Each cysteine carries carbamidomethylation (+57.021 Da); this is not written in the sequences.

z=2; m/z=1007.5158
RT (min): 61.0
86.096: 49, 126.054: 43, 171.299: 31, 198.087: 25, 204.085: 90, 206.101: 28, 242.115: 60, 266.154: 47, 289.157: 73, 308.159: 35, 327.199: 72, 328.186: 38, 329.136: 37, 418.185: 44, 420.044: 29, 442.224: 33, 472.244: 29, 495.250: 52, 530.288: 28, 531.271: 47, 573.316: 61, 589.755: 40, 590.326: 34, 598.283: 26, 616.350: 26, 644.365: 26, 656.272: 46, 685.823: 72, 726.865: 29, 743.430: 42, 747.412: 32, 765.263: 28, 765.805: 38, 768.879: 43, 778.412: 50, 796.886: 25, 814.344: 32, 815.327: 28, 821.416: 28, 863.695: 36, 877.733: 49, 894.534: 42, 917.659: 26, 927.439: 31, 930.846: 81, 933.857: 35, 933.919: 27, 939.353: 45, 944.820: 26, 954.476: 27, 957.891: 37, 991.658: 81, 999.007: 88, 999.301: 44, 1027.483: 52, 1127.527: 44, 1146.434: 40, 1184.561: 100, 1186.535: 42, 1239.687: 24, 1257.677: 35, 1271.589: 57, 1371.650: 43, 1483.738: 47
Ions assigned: 289.16 (y(2)+ +NR) | 656.27 (y(5)+ +HDD) | 814.34 (y(7)+ +GT) | 927.44 (y(8)+ +L) | 1127.53 (y(10)+ +TV) | 1184.56 (y(11)+ +G) | 1271.59 (y(12)+ +S) | 685.82 (y(13)++ +V) | 1483.74 (y(14)+ +I) | 821.42 (y(16)++ +SA) | 531.27 (b(6)+) | 644.37 (b(7)+ +I) | 743.43 (b(8)+ +V) | 768.88 (y(15)-H2O++) | 442.22 (b(5)-H2O+) | 1239.69 (b(14)-H2O+) | 999.01 (precursor-NH3++) | 86.10 (L/I immonium)
Possible identities:
1. LSTASAIVSGTVLGTHDDNR	99%
Mods: none | Chemical formula: C83H140N26O32 | Share of listed intensity explained: 32% | Backbone bonds with an ion: 10 of 19 | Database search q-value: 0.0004 | Protein match: Leucine aminopeptidase 3 (L484_002874, W9RX96) | Position in protein: 205-224 | Precursor neutral mass: 2013.017 Da

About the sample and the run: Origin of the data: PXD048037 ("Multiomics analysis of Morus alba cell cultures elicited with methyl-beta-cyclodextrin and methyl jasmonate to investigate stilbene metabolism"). Taxon: Morus alba. The sample: material: suspension culture cells; extract: total protein, phenol extraction, tryptic digest. Digestion enzyme: trypsin. The instrument in this experiment was 6550 iFunnel Q-TOF LC/MS; ions were fragmented by CID.